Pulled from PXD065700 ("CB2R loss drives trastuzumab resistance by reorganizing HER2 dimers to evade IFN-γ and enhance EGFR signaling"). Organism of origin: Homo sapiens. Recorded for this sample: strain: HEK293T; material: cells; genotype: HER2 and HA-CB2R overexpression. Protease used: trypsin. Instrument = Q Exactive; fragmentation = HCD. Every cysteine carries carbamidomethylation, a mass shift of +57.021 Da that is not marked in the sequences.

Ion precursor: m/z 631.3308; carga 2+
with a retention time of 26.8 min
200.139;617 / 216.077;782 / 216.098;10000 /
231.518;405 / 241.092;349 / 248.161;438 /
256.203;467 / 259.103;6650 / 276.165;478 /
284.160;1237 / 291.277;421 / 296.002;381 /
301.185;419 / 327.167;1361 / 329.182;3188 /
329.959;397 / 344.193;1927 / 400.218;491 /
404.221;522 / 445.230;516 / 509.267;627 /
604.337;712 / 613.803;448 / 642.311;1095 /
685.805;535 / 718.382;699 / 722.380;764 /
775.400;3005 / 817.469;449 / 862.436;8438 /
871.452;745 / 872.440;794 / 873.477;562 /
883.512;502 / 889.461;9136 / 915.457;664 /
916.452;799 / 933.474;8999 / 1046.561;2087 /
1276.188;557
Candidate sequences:
1) TNIASGNSLQTR (confidence 99%)
Modifications: none
Formula: C50H88N18O20
Calculated mass: 1260.6422 Da
Mass error: +3.8 ppm
Matched intensity: 65%
Bonds covered: 8 of 11
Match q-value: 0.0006
Neutral mass: 1260.647 Da
Termini: one end was not made by the enzyme
Residues the ladder does not order: T1-N2, S8-L9, T11-R12
What each peak is:
276.165 → y2
404.221 → y3
604.337 → y5
718.382 → y6
775.400 → y7
862.436 → y8
933.474 → y9
1046.561 → y10
216.098 → b2
329.182 → b3
400.218 → b4
915.457 → y9-H2O
916.452 → y9-NH3
301.185 → a3
241.092 → internal SGN-H2O
259.103 → internal SGN